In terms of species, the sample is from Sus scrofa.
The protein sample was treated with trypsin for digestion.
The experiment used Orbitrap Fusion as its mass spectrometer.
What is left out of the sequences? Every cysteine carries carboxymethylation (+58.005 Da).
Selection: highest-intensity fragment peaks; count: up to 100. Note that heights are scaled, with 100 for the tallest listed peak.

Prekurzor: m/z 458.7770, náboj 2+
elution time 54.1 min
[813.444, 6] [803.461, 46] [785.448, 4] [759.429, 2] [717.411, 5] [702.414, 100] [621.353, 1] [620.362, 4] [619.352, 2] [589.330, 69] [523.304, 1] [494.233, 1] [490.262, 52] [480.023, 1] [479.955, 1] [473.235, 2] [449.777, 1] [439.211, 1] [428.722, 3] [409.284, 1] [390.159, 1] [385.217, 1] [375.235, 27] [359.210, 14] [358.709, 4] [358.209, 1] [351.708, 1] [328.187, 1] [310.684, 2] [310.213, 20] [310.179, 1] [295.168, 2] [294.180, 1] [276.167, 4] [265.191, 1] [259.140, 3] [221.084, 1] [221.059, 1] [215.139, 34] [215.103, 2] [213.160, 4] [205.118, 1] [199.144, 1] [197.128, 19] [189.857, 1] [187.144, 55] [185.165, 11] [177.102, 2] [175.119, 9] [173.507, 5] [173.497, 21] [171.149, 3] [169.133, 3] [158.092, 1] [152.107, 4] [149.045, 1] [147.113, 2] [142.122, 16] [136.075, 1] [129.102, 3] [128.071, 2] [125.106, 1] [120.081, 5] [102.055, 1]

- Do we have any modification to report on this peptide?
  No, none to report.

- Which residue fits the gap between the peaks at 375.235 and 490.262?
  The difference is 115.027, which corresponds to aspartate (D), residue mass 115.027.

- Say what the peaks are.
  * 158.092 = y1-NH3
* 175.119 = y1
* 185.165 = internal LV-CO
* 187.144 = a2
* 197.128 = b2-H2O
* 213.160 = internal LV
* 215.103 = internal VD
* 215.139 = b2
* 259.140 = y2-NH3
* 276.167 = y2
* 295.168 = y5^2
* 310.213 = b3-H2O
* 328.187 = internal LVD
* 351.708 = y6^2
* 358.209 = y3-NH3
* 375.235 = y3
* 409.284 = b4-H2O
* 473.235 = y4-NH3
* 490.262 = y4
* 589.330 = y5
* 702.414 = y6
* 785.448 = y7-H2O
* 803.461 = y7

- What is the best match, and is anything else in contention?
  ITLVDVTR
Match confidence: 99%